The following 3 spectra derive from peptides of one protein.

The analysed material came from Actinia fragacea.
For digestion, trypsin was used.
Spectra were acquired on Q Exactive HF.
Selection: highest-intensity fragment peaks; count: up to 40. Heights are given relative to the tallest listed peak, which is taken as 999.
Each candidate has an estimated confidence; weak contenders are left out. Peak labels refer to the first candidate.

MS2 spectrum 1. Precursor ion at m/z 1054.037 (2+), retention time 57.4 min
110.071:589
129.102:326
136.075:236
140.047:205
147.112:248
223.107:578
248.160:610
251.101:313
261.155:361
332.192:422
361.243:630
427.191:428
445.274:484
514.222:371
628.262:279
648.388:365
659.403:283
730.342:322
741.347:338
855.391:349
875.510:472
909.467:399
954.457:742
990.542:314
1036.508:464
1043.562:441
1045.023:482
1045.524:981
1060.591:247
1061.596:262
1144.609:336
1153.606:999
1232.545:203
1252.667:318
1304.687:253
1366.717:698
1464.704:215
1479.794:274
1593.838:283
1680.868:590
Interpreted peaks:
| m/z | ion |
|---|---|
| 147.112 | y(1) +K |
| 248.160 | y(2) +T |
| 361.243 | y(3) +L |
| 648.388 | y(6) +SSI |
| 875.510 | y(8) +NL |
| 990.542 | y(9) +D |
| 1153.606 | y(10) +Y |
| 1252.667 | y(11) +V |
| 1366.717 | y(12) +N |
| 1479.794 | y(13) +L |
| 1593.838 | y(14) +N |
| 1680.868 | y(15) +S |
| 909.467 | y(16)(2+) +H |
| 427.191 | b(4) |
| 514.222 | b(5) +S |
| 628.262 | b(6) +N |
| 741.347 | b(7) +L |
| 855.391 | b(8) +N |
| 954.457 | b(9) +V |
| 1232.545 | b(11) +YD |
| 730.342 | b(13)(2+) +NL |
| 129.102 | y(1)-18 |
| 1045.023 | precursor-18(2+) |
| 1045.524 | precursor-17(2+) |
| 110.071 | Imm-H |
| 136.075 | Imm-Y |
Match: TSTHSNLNVYDNLSSILTK - 99%

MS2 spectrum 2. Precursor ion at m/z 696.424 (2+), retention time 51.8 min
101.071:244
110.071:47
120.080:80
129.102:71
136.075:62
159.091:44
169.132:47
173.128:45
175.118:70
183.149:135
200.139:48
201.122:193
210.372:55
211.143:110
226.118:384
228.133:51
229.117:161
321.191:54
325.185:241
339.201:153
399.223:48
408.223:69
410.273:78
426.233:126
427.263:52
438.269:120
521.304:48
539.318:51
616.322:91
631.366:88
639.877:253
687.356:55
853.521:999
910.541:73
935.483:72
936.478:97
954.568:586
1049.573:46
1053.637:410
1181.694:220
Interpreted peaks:
| m/z | ion |
|---|---|
| 175.118 | y(1) +R |
| 853.521 | y(8) |
| 427.263 | y(8)(2+) |
| 954.568 | y(9) +T |
| 1053.637 | y(10) +V |
| 1181.694 | y(11) +Q |
| 639.877 | y(12)(2+) +P |
| 211.143 | b(2) +LP |
| 339.201 | b(3) +Q |
| 438.269 | b(4) +V |
| 539.318 | b(5) +T |
| 631.366 | y(12)-17(2+) |
| 321.191 | b(3)-18 |
| 521.304 | b(5)-18 |
| 183.149 | a(2) |
| 410.273 | a(4) |
| 173.128 | internal VT-28 |
| 200.139 | internal QV-28 |
| 201.122 | internal VT |
| 226.118 | internal PQ |
| 228.133 | internal QV |
| 325.185 | internal PQV |
| 426.233 | internal PQVT |
| 101.071 | Imm-Q |
Match: LPQVTPAQLVVAR - 99%

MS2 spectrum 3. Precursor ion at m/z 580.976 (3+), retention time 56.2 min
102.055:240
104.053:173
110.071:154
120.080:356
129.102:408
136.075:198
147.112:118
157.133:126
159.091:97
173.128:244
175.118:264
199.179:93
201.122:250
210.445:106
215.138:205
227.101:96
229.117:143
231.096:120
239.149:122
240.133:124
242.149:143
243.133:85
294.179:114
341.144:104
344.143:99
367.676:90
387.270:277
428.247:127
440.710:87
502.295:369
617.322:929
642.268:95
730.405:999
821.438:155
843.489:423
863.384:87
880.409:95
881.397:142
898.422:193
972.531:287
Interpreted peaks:
| m/z | ion |
|---|---|
| 175.118 | y(1) +R |
| 387.270 | y(3) +LV |
| 502.295 | y(4) +D |
| 617.322 | y(5) +D |
| 730.405 | y(6) +L |
| 843.489 | y(7) +L |
| 972.531 | y(8) +E |
| 898.422 | b(8) |
| 239.149 | b(2)-18 |
| 240.133 | b(2)-17 |
| 120.080 | b(2)-18(2+) |
| 880.409 | b(8)-18 |
| 881.397 | b(8)-17 |
| 440.710 | b(8)-18(2+) |
| 201.122 | internal LD-28 |
| 215.138 | internal EL-28 |
| 227.101 | internal PE |
| 229.117 | internal LD |
| 231.096 | internal TE |
| 243.133 | internal EL |
| 341.144 | internal PEN |
| 344.143 | internal LDD |
| 642.268 | internal PENATE |
| 102.055 | Imm-E |
Match: QKPENATELLDDLVR - 99%

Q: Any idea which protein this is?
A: Radial spoke head protein 4 homolog A-like (LOC116302714, A0A6P8IN16, Actinia tenebrosa).

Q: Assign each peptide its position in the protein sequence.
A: TSTHSNLNVYDNLSSILTK (27-45), QKPENATELLDDLVR (49-63), LPQVTPAQLVVAR (265-277).

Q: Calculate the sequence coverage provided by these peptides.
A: 9% of the sequence (47 out of 536 residues).